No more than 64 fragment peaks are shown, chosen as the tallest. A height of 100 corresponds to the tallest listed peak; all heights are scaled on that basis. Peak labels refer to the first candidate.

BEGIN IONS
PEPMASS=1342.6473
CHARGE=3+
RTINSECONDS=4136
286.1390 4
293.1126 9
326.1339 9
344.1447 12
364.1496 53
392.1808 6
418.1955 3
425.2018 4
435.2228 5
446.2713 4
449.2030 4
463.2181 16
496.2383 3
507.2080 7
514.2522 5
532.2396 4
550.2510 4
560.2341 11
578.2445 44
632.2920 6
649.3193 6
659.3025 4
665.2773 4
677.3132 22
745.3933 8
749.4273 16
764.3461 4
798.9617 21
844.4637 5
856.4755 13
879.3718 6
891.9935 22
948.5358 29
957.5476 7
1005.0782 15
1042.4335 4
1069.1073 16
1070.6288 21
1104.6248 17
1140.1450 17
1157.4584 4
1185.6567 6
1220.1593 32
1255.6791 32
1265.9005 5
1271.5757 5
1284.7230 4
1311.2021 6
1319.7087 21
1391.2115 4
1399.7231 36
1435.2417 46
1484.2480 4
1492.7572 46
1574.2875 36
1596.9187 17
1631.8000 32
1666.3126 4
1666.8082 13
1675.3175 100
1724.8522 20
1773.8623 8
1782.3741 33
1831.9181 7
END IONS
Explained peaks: int. ADV at 286.1390, int. YE at 293.1126, int. EVD-H2O at 326.1339, int. EVD at 344.1447, b3 at 364.1496, int. YEV at 392.1808, a4 at 435.2228, y4 at 446.2713, b4 at 463.2181, int. YEVD at 507.2080, a5 at 550.2510, b5-H2O at 560.2341, b5 at 578.2445, a6 at 649.3193, b6-H2O at 659.3025, b6 at 677.3132, y7 at 745.3933, y14^2 at 749.4273, b7 at 764.3461, y15^2 at 798.9617, y8 at 844.4637, y16^2 at 856.4755, b8 at 879.3718, y17^2 at 891.9935, y18^2 at 948.5358, y9 at 957.5476, y19^2 at 1005.0782, b9 at 1042.4335, y20^2 at 1069.1073, y10 at 1070.6288, y21^2 at 1104.6248, y22^2 at 1140.1450, b10 at 1157.4584, y11 at 1185.6567, y23^2 at 1220.1593, y24^2 at 1255.6791, y12 at 1284.7230, y25-NH3^2 at 1311.2021, y25^2 at 1319.7087, y26-NH3^2 at 1391.2115, y26^2 at 1399.7231, y27^2 at 1435.2417, y28-NH3^2 at 1484.2480, y28^2 at 1492.7572, y29^2 at 1574.2875, y15 at 1596.9187, y30^2 at 1631.8000, y31-H2O^2 at 1666.3126, y31-NH3^2 at 1666.8082, y31^2 at 1675.3175, y32^2 at 1724.8522, y33-NH3^2 at 1773.8623, y33^2 at 1782.3741
Suggested sequence: AYEVDVSDYDAC[Carbamidomethyl]QAC[Carbamidomethyl]AAQILADVGRVDILVNNAGITR
Posterior probability: 99%
Modifications: carbamidomethylation on C12 and carbamidomethylation on C15
Formula: C170H273N49O60S2
Error: -1.4 ppm
Matched intensity: 95%
Backbone bonds with an ion: 28 of 36
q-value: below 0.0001
Observed mass: 4024.920 Da

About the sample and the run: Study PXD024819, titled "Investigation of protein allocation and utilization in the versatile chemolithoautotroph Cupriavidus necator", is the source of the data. In terms of species, the sample is from Cupriavidus necator H16. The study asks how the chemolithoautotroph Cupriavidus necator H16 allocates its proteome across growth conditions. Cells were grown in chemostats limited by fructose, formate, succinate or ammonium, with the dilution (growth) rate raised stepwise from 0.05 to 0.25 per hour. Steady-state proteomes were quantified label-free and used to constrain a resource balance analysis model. Recorded for this sample: strain: H16 (DSM 428); genome: GCA_000009285.2; material: whole cells; setting: chemostat steady state; medium: minimal medium, ammonium limitation (fructose carbon source); dilution rate: 0.20 per hour. Cleavage enzyme: trypsin. Instrument = Q Exactive HF; fragmentation = HCD.